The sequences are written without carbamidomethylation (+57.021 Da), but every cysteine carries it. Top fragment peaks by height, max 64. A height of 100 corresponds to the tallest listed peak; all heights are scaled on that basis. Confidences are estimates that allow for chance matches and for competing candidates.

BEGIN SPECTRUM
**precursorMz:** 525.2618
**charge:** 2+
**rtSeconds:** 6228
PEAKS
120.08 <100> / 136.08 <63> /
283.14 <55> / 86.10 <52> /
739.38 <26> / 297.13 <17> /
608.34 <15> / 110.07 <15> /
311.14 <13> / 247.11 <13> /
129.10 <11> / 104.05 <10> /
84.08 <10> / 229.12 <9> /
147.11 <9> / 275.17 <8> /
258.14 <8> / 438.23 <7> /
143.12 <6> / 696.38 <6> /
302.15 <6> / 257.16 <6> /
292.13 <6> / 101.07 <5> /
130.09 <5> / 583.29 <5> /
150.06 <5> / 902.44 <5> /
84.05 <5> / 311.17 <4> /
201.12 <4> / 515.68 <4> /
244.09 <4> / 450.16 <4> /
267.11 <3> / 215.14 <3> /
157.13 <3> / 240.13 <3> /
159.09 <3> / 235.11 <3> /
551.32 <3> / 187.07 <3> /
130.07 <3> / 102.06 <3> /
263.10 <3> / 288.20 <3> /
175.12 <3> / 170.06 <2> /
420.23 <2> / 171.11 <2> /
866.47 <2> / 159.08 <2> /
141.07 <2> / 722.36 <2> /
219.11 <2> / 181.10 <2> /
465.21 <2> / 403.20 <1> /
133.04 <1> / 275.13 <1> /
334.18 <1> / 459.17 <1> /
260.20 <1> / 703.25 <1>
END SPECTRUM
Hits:
1. FYMGLYQK | 0.99
Calculated monoisotopic mass: 1048.5052 Da
Intensity explained: 75%
From protein: NAD-dependent malic enzyme, mitochondrial (ME2, P23368)
Protein positions: 217-224
Species: Homo sapiens
Observed mass: 1048.509 Da
Residues the ladder does not order: none
Matched peaks: 120.08 -> imm. F, 136.08 -> imm. Y, 283.14 -> a2, 86.10 -> imm. L/I, 739.38 -> y6, 608.34 -> y5, 311.14 -> b2, 129.10 -> y1-H2O, 104.05 -> imm. M, 84.08 -> imm. K-NH3, 147.11 -> y1, 275.17 -> y2, 258.14 -> y2-NH3, 438.23 -> y3, 143.12 -> internal GL-CO, 302.15 -> internal MGL, 257.16 -> y2-H2O, 292.13 -> internal YQ, 101.07 -> imm. Q, 130.09 -> y1-NH3, 902.44 -> y7, 84.05 -> imm. Q-NH3, 551.32 -> y4, 420.23 -> y3-H2O, 171.11 -> internal GL, 722.36 -> y6-NH3, 465.21 -> internal YMGL, 334.18 -> internal GLY

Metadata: Organism: Homo sapiens. Recorded for this sample: material: peripheral blood mononuclear cell nuclear extract; treatment: none (nuclear proteome); extract: nuclear extract, FASP digest; method: label-free, SAX fractionation; fraction: SAX pH 5. The data were collected using HCD fragmentation.